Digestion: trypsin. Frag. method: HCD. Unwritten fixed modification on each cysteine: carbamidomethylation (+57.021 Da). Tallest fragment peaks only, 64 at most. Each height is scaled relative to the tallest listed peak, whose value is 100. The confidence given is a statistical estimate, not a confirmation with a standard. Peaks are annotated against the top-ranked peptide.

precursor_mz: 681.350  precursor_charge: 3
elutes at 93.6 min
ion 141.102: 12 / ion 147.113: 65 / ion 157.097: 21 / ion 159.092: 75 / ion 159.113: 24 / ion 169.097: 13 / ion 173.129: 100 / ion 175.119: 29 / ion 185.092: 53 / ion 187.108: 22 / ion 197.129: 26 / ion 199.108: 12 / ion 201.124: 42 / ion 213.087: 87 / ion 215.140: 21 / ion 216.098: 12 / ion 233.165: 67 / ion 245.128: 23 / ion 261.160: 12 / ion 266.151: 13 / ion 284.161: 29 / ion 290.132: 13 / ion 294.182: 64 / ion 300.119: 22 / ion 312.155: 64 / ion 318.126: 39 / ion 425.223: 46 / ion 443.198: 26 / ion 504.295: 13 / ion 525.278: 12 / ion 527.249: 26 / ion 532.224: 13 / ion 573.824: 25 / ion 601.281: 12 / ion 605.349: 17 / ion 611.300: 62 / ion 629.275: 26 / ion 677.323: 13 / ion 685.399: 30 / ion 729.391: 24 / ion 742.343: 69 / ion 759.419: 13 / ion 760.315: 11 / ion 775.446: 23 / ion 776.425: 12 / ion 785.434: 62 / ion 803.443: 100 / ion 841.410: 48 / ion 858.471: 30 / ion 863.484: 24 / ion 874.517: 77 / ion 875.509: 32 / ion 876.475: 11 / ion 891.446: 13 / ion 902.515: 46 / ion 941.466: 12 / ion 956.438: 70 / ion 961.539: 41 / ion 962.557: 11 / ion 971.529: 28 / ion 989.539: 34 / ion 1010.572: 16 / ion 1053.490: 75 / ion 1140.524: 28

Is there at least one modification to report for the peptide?
None.

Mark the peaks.
y1+ 147.113, y2+ 294.182, y3+ 425.223, y4+ 611.300, y5+ 742.343, y6+ 841.410, y7+ 956.438, y8+ 1053.490, y8++ 527.249, y9+ 1140.524, y15++ 891.446, b2+ 261.160, b4+ 504.295, b7+ 803.443, b8+ 902.515, b9+ 989.539, b7-H2O+ 785.434, b9-H2O+ 971.529, a2+ 233.165, a7+ 775.446, a8+ 874.517, internal SP-CO 157.097, internal VS-CO 159.113, internal VS-H2O 169.097, internal TV-CO 173.129, internal SP 185.092, internal VS 187.108, internal TP 199.108, internal TV 201.124, internal PD 213.087, internal VSP-H2O 266.151, internal VSP 284.161, internal MW-CO 290.132, internal SPD 300.119, internal PDV 312.155, internal MW 318.126, internal PDVM 443.198, internal DVMW 532.224, internal PDVMW 629.275, internal PDVMWM 760.315, immonium W 159.092

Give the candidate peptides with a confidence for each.
- LFSRTPTVSPDVMWMFK 90%

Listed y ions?
y1, y2, y3, y4, y5, y6, y7, y8, y9 and y15.

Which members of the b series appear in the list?
b2, b4, b7, b8 and b9.

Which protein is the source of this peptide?
Uterocalin (Q28388), residues 137 to 153; the same sequence is also encoded elsewhere (other genes: 3).